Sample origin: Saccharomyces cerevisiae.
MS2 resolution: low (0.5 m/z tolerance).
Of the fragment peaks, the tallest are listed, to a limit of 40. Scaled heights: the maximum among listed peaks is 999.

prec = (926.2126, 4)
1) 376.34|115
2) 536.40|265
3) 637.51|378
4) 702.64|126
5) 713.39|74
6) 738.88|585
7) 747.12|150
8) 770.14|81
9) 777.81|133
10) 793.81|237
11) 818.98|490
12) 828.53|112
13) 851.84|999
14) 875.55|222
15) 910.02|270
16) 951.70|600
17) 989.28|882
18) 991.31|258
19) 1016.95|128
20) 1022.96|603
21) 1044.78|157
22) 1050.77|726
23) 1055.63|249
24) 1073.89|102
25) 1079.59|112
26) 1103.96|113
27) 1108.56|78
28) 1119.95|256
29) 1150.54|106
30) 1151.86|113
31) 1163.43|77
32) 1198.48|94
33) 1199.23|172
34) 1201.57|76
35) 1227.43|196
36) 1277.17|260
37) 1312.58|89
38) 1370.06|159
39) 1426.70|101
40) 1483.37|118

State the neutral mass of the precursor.
In daltons, 3700.821, from (m/z − 1.00728) × 4.

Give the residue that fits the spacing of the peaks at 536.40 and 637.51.
A gap of 101.11 fits threonine (T), residue mass 101.05.

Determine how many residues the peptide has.
It has 29 residues.

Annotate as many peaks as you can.
y4 376.34, y5 536.40, y6 637.51, y8 851.84, y10 1079.59, y11 1150.54, y26+++ 1016.95, b8++ 713.39, b9++ 777.81, b12++ 991.31, b14++ 1119.95, b15++ 1163.43, b17++ 1227.43, b19++ 1312.58, b20++ 1370.06, b21++ 1426.70

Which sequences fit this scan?
* [TMT6plex]-MFFPESK[TMT6plex]VETYYQESAGVADLITTC[Carbamidomethyl]SGGR, 99%

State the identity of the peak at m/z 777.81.
The peak at m/z 777.81 is the ion b9++, which here means the first 9 residues (MFFPESKVE), charge 2+.

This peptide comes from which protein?
Glycerol-3-phosphate dehydrogenase [NAD(+)] 2, mitochondrial (GPD2, P41911), residues 331 to 359.